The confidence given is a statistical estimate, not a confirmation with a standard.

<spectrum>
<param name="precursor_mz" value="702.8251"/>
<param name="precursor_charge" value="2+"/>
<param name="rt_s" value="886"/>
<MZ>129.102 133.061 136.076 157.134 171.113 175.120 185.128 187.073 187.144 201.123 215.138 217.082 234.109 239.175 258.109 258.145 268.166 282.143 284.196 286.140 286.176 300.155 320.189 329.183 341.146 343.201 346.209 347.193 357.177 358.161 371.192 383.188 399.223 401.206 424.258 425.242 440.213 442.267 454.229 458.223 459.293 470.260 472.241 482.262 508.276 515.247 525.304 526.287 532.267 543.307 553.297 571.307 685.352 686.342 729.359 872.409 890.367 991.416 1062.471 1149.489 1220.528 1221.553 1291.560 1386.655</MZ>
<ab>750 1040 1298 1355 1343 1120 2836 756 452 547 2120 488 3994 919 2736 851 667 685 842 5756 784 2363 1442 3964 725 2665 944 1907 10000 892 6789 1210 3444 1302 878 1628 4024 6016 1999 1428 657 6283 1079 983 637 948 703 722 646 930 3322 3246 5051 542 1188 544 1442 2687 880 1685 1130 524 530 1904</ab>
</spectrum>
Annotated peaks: no ion series assigned
Best hit: not identified
Precursor neutral mass: 1403.636 Da

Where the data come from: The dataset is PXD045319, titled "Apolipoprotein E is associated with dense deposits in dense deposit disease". Source species: Homo sapiens. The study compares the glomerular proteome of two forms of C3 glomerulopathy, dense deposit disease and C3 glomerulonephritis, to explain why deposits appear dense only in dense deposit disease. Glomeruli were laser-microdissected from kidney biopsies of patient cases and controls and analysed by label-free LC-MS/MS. Conditions of this sample: material: laser-microdissected glomeruli (FFPE kidney biopsy). Digestion was done with trypsin.